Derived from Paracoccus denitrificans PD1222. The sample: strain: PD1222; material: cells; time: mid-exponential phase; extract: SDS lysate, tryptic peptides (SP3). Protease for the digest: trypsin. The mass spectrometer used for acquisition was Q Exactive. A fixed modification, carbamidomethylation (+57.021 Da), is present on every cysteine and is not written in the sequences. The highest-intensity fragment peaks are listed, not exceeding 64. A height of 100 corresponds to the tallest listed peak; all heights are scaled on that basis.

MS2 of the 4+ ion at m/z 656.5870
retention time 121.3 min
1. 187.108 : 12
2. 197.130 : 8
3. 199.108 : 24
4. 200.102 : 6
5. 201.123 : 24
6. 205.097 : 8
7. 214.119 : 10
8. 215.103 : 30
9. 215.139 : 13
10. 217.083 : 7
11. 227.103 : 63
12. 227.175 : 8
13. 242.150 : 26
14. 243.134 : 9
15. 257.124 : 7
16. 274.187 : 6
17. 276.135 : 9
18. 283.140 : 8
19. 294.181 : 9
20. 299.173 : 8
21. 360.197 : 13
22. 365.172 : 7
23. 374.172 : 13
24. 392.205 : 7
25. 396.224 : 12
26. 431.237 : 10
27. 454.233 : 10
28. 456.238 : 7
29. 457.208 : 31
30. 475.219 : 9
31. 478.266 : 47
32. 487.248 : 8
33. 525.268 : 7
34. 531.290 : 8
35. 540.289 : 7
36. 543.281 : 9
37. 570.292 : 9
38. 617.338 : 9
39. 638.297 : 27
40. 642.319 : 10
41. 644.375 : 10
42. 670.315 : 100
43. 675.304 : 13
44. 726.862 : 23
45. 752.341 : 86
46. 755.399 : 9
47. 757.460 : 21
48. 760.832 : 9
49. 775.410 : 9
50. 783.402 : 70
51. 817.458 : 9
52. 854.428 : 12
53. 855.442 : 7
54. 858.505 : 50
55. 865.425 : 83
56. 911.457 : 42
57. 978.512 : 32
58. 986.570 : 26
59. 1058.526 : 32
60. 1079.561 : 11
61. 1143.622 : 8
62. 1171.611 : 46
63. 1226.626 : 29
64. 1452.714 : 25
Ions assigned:
670.32: b6
752.34: y6
865.43: y7
783.40: b7
227.10: int(PE)
478.27: y4
1171.61: b11
911.46: b9
978.51: y8
1058.53: b10
1226.63: y10
638.30: y5
242.15: int(LAG)
1452.71: y12
199.11: int(PE-CO)
726.86: y12(2+)
215.14: int(TI)
374.17: int(PEF)
854.43: b8
1079.56: y9
642.32: a6
276.14: int(AGF)
475.22: int(PEFT)
243.13: int(EL)
294.18: y2
1143.62: a11
227.18: int(II)
205.10: int(GF)
197.13: int(TI-H2O)
456.24: b9(2+)
217.08: int(SE)
392.21: b7(2+)
540.29: y9(2+)
Peptide call: RPEASELAGFLPEFTIINCPSFK [high, 99%]
Mods: only the fixed ones
Molecular formula: C120H183N29O35S
Monoisotopic mass: 2622.3152 Da
Mass error: +1.4 ppm
Bond coverage: 14 of 22
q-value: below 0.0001
Protein: Phosphoenolpyruvate carboxykinase (ATP) (pckA, A1B5Z2)
Observed mass: 2622.319 Da